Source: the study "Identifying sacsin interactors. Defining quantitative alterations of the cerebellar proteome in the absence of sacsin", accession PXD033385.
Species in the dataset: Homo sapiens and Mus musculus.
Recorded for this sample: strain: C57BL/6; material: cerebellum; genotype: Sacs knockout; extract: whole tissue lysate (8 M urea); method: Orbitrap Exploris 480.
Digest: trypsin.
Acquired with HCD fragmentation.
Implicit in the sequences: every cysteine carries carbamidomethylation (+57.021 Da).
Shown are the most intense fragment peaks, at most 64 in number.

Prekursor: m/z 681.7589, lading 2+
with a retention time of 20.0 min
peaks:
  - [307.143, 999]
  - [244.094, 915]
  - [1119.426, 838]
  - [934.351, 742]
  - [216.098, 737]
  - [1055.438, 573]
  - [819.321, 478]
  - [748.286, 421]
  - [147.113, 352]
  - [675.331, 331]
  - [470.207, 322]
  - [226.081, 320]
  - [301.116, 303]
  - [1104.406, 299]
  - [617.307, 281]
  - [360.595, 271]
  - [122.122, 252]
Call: NEGQDAMM[Oxidation]YCK [65%] or NEGQDAM[Oxidation]MYCK [30%]
The doubt is over which residue is modified.
Source protein: Neuroplastin (Nptn, P97300); Species: Mus musculus; Precursor neutral mass: 1361.503 Da
Explained peaks under the best match: y1 at 147.11, a2 at 216.10, b2-H2O at 226.08, b2 at 244.09, b3 at 301.12, y2 at 307.14, y3 at 470.21, y5 at 748.29, y6 at 819.32, y7 at 934.35, y9 at 1119.43